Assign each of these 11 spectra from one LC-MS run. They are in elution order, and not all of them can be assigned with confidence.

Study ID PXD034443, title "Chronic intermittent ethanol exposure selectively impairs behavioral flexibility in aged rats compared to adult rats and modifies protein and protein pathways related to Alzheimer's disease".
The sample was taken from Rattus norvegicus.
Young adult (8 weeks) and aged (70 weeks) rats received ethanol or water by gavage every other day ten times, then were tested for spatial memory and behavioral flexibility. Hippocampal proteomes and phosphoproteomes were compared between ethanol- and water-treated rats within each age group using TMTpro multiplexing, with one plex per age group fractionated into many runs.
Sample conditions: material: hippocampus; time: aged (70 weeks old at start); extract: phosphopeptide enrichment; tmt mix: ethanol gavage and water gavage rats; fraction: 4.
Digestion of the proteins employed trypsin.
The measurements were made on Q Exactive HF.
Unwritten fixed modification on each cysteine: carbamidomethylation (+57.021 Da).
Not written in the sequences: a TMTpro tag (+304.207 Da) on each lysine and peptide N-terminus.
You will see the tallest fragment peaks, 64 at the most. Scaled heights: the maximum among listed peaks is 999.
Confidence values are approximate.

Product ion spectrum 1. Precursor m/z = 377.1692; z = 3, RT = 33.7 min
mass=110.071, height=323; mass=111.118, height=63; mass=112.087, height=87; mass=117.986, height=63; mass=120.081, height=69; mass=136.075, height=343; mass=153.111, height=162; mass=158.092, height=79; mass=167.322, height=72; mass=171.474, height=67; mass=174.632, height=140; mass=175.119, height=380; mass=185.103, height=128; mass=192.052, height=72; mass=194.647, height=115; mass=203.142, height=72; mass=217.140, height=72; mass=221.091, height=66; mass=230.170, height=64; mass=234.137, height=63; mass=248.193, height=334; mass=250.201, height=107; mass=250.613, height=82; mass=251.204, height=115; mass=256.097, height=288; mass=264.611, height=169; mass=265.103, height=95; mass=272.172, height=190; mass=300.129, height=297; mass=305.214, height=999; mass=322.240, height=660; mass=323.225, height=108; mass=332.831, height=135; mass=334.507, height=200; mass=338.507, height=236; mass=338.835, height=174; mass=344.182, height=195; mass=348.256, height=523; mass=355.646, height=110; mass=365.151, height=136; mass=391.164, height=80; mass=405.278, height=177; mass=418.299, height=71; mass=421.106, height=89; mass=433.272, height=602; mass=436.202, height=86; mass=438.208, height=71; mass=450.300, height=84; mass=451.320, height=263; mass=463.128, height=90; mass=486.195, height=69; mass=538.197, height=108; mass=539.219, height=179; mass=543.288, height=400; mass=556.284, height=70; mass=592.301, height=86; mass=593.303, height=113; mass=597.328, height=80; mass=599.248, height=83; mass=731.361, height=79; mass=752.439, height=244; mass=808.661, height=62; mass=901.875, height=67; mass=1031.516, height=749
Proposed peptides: no reliable match

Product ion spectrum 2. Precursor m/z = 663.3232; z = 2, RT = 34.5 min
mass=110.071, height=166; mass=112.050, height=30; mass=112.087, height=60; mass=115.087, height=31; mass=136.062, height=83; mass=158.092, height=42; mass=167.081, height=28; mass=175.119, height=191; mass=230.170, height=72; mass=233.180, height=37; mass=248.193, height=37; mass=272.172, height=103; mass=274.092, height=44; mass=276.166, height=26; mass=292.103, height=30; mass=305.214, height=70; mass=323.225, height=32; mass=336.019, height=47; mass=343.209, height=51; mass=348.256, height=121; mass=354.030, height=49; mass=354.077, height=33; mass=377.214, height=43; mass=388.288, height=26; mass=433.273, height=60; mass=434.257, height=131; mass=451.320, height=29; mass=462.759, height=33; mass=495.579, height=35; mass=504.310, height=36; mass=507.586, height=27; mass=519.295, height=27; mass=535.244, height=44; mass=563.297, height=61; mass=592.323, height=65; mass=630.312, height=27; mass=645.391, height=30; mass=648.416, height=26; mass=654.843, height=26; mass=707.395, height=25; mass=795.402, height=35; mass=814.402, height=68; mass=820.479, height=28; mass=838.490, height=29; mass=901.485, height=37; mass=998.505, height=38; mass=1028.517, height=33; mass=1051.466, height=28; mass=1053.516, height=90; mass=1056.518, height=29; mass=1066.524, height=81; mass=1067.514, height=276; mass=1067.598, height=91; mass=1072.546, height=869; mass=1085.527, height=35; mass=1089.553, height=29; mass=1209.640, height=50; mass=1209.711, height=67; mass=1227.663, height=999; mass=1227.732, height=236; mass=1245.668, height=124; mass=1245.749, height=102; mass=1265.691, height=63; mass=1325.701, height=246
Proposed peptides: {"QATYT(ph)TTR": 0.35, "QAT(ph)YTTTR": 0.30, "none of these": 0.35}
Marked peaks for the first candidate: 112.087 -> R-NH3 immonium | 158.092 -> y1-NH3 | 175.119 -> y1 | 276.166 -> y2 | 305.214 -> intact tag | 377.214 -> y3 | 433.273 -> b1 | 504.310 -> b2 | 795.402 -> y7-H3PO4

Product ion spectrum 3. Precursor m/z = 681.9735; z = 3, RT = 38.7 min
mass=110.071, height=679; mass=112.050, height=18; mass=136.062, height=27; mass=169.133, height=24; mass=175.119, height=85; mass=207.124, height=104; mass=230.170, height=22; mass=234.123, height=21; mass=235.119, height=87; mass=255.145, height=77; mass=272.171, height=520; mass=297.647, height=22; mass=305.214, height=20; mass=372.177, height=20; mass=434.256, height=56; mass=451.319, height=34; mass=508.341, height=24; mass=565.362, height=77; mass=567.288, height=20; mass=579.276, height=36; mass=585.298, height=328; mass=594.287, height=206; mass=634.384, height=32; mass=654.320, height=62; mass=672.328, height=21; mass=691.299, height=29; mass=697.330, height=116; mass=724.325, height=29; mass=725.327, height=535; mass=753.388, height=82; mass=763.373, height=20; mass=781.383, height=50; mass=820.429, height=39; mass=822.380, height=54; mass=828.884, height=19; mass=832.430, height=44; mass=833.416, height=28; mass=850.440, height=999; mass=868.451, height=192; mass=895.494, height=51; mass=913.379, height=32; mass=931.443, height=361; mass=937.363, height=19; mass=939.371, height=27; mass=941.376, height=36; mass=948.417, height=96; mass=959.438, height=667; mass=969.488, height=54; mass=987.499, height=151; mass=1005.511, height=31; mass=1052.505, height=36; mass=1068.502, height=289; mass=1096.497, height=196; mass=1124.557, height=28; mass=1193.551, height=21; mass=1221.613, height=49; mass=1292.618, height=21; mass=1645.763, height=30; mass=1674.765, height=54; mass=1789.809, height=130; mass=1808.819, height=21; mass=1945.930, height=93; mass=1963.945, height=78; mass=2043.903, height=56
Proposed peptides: {"ECMPHHPVS(ph)PSEPR": 0.99}
Marked peaks: 110.071 -> H immonium | 175.119 -> y1 | 207.124 -> PH-CO internal | 235.119 -> PH internal | 255.145 -> y2-NH3 | 272.171 -> y2 | 305.214 -> intact tag | 372.177 -> PHH internal | 434.256 -> b1 | 567.288 -> y5-H2O | 585.298 -> y5 | 594.287 -> b2 | 654.320 -> y6-H3PO4 | 697.330 -> a3 | 725.327 -> b3 | 753.388 -> y7-H3PO4 | 822.380 -> b4 | 850.440 -> y8-H3PO4 | 931.443 -> a5 | 948.417 -> y8 | 959.438 -> b5 | 987.499 -> y9-H3PO4 | 1068.502 -> a6 | 1096.497 -> b6 | 1124.557 -> y10-H3PO4 | 1193.551 -> b7 | 1221.613 -> y11-H3PO4 | 1292.618 -> b8 | 1674.765 -> b12-H3PO4 | 2043.903 -> prec

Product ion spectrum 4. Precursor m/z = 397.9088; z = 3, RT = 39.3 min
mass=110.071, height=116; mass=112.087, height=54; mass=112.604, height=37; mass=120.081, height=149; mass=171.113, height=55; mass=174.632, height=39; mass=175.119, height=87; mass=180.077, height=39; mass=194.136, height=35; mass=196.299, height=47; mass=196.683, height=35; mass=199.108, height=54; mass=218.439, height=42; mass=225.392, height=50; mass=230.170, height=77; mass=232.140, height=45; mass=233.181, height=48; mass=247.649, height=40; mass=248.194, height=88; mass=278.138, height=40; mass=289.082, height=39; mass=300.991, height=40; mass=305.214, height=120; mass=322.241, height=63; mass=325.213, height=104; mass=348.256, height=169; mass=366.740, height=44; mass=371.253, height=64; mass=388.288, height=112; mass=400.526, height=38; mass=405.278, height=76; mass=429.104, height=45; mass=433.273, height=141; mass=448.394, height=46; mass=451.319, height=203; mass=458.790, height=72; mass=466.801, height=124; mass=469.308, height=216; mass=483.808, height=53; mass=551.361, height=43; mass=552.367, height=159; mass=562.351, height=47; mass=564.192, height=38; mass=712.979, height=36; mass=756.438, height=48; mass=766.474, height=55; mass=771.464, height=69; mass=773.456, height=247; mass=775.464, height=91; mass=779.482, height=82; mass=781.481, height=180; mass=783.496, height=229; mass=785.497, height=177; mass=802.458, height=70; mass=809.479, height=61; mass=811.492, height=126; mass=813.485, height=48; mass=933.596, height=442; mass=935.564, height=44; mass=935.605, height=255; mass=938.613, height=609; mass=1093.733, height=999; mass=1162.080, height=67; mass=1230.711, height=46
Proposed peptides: none found

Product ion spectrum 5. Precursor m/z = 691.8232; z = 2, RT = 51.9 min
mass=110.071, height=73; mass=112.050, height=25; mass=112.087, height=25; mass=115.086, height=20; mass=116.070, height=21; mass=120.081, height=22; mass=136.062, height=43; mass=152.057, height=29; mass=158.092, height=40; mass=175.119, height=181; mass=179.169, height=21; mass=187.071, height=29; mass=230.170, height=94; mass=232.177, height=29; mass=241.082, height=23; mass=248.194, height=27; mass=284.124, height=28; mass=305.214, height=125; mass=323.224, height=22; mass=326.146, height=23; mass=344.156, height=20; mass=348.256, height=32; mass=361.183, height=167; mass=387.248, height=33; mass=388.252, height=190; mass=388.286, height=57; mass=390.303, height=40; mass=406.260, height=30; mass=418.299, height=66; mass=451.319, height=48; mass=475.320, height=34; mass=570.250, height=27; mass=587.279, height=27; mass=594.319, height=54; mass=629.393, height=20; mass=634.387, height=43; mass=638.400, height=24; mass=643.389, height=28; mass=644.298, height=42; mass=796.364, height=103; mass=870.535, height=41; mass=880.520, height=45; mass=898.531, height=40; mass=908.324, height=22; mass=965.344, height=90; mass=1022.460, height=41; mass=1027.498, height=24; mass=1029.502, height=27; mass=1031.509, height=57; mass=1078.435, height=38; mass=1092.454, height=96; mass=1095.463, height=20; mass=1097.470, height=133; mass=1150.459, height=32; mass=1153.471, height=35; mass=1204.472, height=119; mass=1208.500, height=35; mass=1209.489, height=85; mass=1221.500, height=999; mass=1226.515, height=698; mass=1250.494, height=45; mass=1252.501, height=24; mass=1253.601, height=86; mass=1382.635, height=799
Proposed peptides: no reliable match

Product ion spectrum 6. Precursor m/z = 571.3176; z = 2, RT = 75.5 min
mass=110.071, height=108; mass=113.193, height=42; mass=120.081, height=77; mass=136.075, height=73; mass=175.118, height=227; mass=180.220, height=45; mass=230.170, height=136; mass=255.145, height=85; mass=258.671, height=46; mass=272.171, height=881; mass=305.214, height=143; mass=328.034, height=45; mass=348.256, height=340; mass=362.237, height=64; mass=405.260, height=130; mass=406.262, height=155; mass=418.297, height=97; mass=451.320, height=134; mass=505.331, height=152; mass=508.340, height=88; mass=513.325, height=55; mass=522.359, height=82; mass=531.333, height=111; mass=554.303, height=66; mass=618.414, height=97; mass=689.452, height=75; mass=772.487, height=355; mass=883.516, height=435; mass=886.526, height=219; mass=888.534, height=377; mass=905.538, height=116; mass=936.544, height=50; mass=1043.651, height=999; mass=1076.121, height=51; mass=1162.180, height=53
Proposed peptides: {"ISLAT(ph)PR": 0.95}
Marked peaks: 175.118 -> y1 | 255.145 -> y2-NH3 | 272.171 -> y2 | 305.214 -> intact tag | 418.297 -> b1 | 505.331 -> b2 | 618.414 -> b3 | 689.452 -> b4 | 772.487 -> b5-H3PO4

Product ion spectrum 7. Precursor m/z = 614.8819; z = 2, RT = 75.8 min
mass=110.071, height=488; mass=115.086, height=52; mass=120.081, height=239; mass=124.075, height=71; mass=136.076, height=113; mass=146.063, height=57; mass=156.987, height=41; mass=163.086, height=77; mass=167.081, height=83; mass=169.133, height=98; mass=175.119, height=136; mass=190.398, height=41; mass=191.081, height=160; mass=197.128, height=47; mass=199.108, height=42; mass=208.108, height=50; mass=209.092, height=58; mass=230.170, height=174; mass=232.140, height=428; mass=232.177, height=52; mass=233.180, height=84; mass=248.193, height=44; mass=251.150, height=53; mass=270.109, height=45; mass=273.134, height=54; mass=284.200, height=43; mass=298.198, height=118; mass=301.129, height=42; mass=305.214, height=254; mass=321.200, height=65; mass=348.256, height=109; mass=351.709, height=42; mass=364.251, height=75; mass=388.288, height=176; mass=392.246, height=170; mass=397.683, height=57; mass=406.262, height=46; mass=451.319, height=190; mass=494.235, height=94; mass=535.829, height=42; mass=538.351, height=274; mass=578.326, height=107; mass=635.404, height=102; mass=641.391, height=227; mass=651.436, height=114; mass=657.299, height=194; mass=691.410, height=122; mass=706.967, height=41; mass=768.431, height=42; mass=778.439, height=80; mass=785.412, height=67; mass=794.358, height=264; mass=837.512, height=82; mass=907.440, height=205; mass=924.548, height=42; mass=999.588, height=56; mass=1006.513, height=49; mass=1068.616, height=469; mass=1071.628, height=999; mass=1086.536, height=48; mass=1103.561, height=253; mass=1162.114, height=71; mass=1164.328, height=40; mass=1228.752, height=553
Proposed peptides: unknown

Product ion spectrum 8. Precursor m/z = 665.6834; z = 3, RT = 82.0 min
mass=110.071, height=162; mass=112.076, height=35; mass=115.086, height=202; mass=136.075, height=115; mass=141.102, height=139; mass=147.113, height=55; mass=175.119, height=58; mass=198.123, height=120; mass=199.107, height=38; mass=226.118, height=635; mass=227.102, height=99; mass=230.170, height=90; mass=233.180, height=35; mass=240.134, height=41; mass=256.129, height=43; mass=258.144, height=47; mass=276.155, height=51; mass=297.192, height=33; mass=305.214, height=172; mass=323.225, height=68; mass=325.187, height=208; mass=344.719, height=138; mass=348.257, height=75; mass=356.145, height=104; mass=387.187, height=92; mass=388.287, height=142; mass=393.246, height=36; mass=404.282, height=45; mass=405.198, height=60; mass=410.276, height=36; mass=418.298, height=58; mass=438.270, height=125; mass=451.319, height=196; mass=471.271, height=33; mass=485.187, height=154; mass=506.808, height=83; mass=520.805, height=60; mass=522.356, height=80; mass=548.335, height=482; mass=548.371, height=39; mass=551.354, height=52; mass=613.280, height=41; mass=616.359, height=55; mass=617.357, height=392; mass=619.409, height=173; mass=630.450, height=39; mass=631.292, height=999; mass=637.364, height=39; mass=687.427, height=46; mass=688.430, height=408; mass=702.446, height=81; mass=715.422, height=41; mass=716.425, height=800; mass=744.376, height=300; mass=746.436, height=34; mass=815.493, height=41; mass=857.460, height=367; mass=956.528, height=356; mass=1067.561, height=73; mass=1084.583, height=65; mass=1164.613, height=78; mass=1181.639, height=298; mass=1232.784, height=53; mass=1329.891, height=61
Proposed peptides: unassigned

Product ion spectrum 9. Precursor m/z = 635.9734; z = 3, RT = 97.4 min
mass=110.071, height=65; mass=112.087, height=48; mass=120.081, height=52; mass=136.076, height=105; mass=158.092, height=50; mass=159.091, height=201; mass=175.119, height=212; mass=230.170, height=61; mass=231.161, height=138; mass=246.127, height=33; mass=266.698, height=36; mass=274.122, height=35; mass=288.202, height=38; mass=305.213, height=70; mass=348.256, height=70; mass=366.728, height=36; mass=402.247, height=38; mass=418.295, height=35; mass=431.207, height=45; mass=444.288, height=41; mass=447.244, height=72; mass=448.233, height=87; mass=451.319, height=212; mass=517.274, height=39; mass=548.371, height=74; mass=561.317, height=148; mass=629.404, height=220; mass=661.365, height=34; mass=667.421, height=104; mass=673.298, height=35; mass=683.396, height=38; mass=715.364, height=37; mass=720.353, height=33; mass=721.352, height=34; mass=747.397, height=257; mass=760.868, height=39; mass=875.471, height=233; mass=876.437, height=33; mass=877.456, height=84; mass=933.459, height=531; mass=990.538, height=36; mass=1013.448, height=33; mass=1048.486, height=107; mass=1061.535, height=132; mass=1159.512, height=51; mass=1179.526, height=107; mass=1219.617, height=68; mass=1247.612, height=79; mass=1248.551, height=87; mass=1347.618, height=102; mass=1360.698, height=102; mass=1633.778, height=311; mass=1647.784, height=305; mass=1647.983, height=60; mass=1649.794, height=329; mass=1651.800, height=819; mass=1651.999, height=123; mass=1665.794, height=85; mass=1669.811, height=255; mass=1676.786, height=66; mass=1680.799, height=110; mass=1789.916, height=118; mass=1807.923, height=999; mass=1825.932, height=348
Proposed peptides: {"DQAQERYS(ph)QQLR": 0.30, "DQAQERY(ph)SQQLR": 0.15, "none of these": 0.55}
Marked peaks for the first candidate: 112.087 -> R-NH3 immonium | 136.076 -> Y immonium | 158.092 -> y1-NH3 | 175.119 -> y1 | 288.202 -> y2 | 305.213 -> intact tag | 747.397 -> b4 | 760.868 -> b10-H3PO4 2+ | 876.437 -> b5 | 1013.448 -> y7-NH3

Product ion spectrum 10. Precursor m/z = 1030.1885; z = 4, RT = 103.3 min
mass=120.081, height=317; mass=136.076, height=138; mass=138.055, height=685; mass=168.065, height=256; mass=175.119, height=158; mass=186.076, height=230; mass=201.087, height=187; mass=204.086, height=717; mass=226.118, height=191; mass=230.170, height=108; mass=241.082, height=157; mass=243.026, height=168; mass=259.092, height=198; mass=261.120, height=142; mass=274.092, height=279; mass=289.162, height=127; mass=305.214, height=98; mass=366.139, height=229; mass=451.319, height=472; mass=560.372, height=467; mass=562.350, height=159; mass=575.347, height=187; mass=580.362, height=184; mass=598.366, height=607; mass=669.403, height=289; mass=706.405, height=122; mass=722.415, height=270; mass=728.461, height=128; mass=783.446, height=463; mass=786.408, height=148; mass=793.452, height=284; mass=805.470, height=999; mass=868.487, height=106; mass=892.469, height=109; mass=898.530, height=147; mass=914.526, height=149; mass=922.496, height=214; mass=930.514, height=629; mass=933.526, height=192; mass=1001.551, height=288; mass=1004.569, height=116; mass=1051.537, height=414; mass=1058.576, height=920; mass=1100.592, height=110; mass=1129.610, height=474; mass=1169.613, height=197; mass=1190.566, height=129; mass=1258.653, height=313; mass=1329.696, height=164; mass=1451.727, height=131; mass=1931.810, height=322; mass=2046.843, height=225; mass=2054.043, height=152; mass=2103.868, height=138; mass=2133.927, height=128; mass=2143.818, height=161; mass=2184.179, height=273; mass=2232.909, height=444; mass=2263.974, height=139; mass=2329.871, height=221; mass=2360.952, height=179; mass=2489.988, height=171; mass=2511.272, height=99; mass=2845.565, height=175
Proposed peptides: unknown

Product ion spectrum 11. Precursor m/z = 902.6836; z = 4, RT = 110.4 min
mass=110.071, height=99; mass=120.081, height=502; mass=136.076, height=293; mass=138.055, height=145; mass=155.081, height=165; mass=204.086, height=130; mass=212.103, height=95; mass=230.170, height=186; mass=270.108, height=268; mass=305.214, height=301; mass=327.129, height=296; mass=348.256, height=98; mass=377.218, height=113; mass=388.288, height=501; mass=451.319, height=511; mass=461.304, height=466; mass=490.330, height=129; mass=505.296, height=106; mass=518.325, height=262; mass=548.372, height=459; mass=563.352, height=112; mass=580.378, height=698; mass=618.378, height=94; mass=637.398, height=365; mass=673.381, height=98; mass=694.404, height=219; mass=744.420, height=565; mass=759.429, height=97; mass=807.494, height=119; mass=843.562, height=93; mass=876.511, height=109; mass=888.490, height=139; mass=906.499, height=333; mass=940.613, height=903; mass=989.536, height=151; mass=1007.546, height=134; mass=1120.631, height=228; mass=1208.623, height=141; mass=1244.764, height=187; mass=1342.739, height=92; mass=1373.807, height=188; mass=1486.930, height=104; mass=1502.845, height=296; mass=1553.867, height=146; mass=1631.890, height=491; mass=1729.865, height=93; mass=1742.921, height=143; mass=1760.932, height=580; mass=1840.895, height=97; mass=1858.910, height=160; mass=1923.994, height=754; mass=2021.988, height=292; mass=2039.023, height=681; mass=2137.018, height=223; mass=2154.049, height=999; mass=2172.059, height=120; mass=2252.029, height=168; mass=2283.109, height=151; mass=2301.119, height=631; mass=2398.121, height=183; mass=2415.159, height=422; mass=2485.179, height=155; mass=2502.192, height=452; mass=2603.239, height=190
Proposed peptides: unknown